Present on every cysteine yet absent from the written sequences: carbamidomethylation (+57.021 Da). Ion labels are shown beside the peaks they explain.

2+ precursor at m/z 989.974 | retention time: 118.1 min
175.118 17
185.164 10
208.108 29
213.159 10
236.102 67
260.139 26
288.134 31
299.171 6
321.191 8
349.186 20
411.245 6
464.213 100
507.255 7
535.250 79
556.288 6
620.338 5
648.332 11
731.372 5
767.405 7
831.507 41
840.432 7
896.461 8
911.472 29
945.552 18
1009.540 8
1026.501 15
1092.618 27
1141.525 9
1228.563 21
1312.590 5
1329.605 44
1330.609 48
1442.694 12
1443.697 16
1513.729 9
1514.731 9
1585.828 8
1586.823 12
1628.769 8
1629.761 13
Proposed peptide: no peptide assigned
Observed mass: 1977.933 Da

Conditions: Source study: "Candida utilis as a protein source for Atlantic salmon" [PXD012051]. The sample was obtained from Salmo salar. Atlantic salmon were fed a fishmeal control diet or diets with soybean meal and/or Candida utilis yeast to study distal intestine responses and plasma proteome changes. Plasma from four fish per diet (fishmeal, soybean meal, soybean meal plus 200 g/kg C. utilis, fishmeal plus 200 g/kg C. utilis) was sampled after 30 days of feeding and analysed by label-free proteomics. Conditions of this sample: material: blood plasma. Protease: trypsin. Acquired on Q Exactive.